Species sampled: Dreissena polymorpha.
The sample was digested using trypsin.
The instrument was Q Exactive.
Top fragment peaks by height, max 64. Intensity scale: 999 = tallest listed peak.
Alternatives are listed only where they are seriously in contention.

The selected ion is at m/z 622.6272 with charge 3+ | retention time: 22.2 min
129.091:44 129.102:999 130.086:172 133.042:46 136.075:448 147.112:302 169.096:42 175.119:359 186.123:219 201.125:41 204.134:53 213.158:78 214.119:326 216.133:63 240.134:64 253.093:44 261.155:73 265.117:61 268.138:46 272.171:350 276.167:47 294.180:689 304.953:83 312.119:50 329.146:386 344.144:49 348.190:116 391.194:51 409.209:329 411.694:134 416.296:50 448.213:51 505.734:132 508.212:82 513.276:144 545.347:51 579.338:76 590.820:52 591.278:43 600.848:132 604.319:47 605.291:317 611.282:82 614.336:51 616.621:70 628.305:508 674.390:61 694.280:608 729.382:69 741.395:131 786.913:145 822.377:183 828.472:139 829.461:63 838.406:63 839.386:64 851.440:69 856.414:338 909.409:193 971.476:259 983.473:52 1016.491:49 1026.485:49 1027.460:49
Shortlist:
- QRLDDLDTSKGEC[Carbamidomethyl]SGGK, probability 99%
Mass error: +0.7 ppm
Matched intensity: 48%
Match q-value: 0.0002
Stretches of unproven order: Q1-D4, G11-E12
Interpreted peaks: y1-H2O (129.102), y1-NH3 (130.086), imm C(cam) (133.042), y1 (147.112), y2-H2O (186.123), y2 (204.134), y3 (261.155), b2-NH3 (268.138), internal-LDD (344.144), y4 (348.190), y8 2+ (411.694), y10 2+ (505.734), y5 (508.212), b4 (513.276), b5-NH3 (611.282), p-H2O 3+ (616.621), b5 (628.305), y7 (694.280), b6 (741.395), y8 (822.377), b7-H2O (838.406), b7-NH3 (839.386), b7 (856.414), y9 (909.409), b9-H2O (1026.485), b9-NH3 (1027.460)